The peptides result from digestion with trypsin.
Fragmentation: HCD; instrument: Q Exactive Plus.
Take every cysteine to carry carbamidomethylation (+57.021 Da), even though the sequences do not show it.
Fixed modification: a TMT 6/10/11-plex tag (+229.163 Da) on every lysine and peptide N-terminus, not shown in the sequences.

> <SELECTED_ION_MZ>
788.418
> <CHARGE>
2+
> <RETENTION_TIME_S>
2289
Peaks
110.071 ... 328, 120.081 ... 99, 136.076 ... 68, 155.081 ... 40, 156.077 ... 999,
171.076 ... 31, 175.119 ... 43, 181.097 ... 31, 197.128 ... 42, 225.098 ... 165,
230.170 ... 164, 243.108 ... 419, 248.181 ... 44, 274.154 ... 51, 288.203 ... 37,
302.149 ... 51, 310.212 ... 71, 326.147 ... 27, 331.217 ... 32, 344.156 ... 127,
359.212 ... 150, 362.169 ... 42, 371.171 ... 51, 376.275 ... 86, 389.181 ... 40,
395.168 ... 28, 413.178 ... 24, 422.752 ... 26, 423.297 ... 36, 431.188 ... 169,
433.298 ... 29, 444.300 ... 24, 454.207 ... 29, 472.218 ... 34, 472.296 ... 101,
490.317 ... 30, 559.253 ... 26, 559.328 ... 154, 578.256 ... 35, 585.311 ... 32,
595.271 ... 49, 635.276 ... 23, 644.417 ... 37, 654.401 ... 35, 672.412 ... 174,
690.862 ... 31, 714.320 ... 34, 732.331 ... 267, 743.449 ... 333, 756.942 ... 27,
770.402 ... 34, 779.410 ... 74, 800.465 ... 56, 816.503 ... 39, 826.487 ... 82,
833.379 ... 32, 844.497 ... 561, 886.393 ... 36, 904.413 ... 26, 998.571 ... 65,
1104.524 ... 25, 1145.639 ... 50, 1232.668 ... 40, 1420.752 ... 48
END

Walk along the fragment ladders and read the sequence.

The uncharged mass of the precursor at m/z 788.418 (2+) is 1574.821 Da.

y ions in order from the C-terminus, measured from water plus a proton (19.018):
y1 156.077: +137.059 = H
y2 243.108: +87.031 = S
y3 344.156: +101.048 = T
y4 431.188: +87.032 = S
y5 578.256: +147.068 = F
y6 635.276: +57.020 = G
y7 732.331: +97.055 = P
y8 833.379: +101.048 = T
y9 904.413: +71.034 = A
y11 1104.524: +200.111 = a gap consistent with L/I + S, or T + V
Remainder from the last y ion to MH+: 471.30 = a gap consistent with E + L/I, after taking off the terminal +229.16

b ions: N-terminus first, starting mass one proton (1.007):
b1 359.212: +358.205 = E with the terminal +229.16
b2 472.296: +113.084 = L/I
b3 559.328: +87.032 = S
b4 672.412: +113.084 = L/I
b5 743.449: +71.037 = A
b6 844.497: +101.048 = T
b8 998.571: +154.074 = a gap consistent with G + P
b9 1145.639: +147.068 = F
b10 1232.668: +87.029 = S
b12 1420.752: +188.084 = a gap consistent with S + T
From: last b ion; to: whole peptide (MH+ - H2O); difference: 137.07 = H

Record: peptide EISIATPGFSTSH, matched; mass 1574.814 Da, calculated. Telling L from I takes more than these masses.

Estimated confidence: near certain, 99%
Peak identities: [(156.077, "y1"), (844.497, "b6"), (243.108, "y2"), (743.449, "b5"), (110.071, "imm(H)"), (732.331, "y7"), (672.412, "b4"), (431.188, "y4"), (225.098, "y2-H2O"), (230.170, "cleaved tag"), (559.328, "b3"), (359.212, "b1"), (344.156, "y3"), (472.296, "b2"), (120.081, "imm(F)"), (826.487, "b6-H2O"), (779.410, "precursor-H2O^2"), (998.571, "b8"), (302.149, "internal PGF"), (1145.639, "b9"), (1420.752, "b12"), (155.081, "internal PG"), (1232.668, "b10"), (389.181, "internal PGFS"), (816.503, "a6"), (644.417, "a4"), (578.256, "y5"), (654.401, "b4-H2O"), (714.320, "y7-H2O"), (331.217, "a1"), (833.379, "y8"), (326.147, "y3-H2O"), (904.413, "y9"), (1104.524, "y11"), (413.178, "y4-H2O"), (444.300, "a2"), (635.276, "y6")]